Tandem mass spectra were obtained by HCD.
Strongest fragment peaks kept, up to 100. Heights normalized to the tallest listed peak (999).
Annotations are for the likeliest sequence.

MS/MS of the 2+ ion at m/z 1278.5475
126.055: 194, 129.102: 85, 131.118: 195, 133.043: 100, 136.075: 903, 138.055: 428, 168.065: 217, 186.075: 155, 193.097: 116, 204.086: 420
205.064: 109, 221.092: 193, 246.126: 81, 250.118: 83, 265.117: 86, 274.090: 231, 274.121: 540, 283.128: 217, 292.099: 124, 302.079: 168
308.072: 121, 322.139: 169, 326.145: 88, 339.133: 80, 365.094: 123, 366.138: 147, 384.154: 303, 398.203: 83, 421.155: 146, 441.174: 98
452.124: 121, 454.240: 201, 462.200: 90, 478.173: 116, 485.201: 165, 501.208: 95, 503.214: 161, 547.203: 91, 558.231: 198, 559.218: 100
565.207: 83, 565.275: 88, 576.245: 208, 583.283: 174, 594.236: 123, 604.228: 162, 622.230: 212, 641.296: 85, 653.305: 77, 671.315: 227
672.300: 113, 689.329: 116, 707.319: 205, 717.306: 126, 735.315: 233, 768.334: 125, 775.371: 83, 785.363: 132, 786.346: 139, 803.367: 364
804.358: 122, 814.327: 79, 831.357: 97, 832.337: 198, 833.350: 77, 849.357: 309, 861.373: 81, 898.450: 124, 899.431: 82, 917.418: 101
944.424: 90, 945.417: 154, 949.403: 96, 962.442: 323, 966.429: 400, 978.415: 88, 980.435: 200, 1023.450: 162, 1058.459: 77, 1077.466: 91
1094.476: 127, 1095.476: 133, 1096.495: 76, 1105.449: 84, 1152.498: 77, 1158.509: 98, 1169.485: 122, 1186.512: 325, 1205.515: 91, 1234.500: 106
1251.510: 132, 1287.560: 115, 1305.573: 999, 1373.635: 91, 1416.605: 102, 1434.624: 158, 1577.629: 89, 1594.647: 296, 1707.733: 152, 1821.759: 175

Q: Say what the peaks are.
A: 283.128 y2; 503.214 y4; 980.435 y8; 1094.476 y9; 1305.573 y11; 1434.624 y12; 1594.647 y13; 1707.733 y14; 1821.759 y15; 274.121 b2; 421.155 b3; 478.173 b4; 565.207 b5; 622.230 b6; 735.315 b7; 849.357 b8; 962.442 b9; 1251.510 b11; 265.117 y2-H2O; 322.139 y3-H2O; 485.201 y4-H2O; 1287.560 y11-H2O; 1416.605 y12-H2O; 1577.629 y13-NH3; 501.208 b5-CH4SO; 547.203 b5-H2O; 558.231 b6-CH4SO; 671.315 b7-CH4SO; 717.306 b7-H2O; 785.363 b8-CH4SO; 832.337 b8-NH3; 944.424 b9-H2O; 945.417 b9-NH3; 1105.449 b10-NH3; 246.126 a2; 594.236 a6; 707.319 a7; 193.097 int. GY-CO; 205.064 int. M(+15.99)G; 221.092 int. GY; 308.072 int. C(+57.02)M(+15.99); 326.145 int. PNN; 365.094 int. C(+57.02)M(+15.99)G; 384.154 int. GYY; 441.174 int. GYYG; 452.124 int. C(+57.02)M(+15.99)GS; 454.240 int. PNNK; 583.283 int. PNNKE; 133.043 Imm-C(cam); 136.075 Imm-Y; 1095.476 y9 isotope

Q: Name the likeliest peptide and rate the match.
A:
  LC(+57.02)M(+15.99)GSGLNLC(+57.02)EPNNKEGYYGYT (99%)

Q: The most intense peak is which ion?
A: m/z 1305.573 is assigned as y11, that is, the last 11 residues (PNNKEGYYGYT), charge 1+.

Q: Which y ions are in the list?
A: y2, y4, y8, y9, y11, y12, y13, y14 and y15.

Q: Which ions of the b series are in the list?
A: b2, b3, b4, b5, b6, b7, b8, b9 and b11.

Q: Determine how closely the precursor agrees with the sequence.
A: The deviation from the calculated m/z of 1278.5456 is +1.5 ppm.